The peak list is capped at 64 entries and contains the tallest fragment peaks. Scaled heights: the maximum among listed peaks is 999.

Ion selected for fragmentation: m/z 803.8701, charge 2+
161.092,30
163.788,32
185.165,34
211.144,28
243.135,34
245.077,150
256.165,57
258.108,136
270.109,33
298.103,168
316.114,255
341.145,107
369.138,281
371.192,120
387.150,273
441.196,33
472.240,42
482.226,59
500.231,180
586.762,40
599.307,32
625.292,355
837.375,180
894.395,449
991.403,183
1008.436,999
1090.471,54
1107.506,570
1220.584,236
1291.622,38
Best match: EDAALVNGPDGEYTR
Match confidence: high, 99%
Molecular formula: C67H103N19O27; Share of listed intensity explained: 94%; Bonds covered: 8 of 14; From protein: Pherophorin domain-containing protein (CHLRE_02g094450v5, A0A2K3E1H8); Residues: 364-378; Protein's organism: Chlamydomonas reinhardtii; Neutral mass: 1605.726 Da; Order taken from the database: E1-D2, P9-D10, G11-R15
Labelled peaks: y9 = 1008.436, y10 = 1107.506, y8 = 894.395, y5 = 625.292, b4-18 = 369.138, b4 = 387.150, b3 = 316.114, y11 = 1220.584, y9-17 = 991.403, b5 = 500.231, y7 = 837.375, b3-18 = 298.103, b2 = 245.077, internal-DAA = 258.108, internal-DAAL = 371.192, b5-18 = 482.226, internal-AAL = 256.165, y10-17 = 1090.471, a5 = 472.240, y12 = 1291.622, internal-GPD = 270.109, b6 = 599.307

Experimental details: Organism(s): Chlamydomonas reinhardtii. Sample details: material: soluble secretome of mating gametes; extract: SDS-PAGE gel slice, tryptic digest. Protein cleavage by trypsin. Spectra were acquired on Orbitrap Fusion.